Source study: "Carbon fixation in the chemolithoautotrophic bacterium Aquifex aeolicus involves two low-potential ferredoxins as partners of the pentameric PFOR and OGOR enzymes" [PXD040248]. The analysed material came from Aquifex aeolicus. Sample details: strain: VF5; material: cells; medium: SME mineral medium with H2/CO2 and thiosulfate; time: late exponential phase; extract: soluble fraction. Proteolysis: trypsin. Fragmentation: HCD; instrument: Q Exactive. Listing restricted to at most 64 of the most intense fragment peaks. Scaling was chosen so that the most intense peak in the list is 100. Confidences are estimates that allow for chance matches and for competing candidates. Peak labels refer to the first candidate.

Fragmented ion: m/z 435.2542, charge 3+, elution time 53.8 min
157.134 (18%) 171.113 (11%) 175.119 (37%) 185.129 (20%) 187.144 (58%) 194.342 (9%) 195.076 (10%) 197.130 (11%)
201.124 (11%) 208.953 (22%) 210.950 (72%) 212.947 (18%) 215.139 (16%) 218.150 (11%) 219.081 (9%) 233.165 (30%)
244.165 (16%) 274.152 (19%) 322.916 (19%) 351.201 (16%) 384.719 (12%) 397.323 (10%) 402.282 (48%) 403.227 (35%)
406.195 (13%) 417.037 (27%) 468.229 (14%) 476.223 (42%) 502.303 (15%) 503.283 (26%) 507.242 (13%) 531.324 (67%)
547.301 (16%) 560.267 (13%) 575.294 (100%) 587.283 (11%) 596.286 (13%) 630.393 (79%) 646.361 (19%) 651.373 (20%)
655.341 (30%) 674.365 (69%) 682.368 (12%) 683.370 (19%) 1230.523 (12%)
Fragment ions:
y3: 402.282
y4: 531.324
y5: 630.393
b3: 476.223
b4: 575.294
b5: 674.365
a4: 547.301
First choice: FRD[+57.0215]VVVEVRK
Confidence: possible
Next best: [+57.0215]-FRDVVVEVRK - unlikely
Too few site-determining ions to place the modification firmly.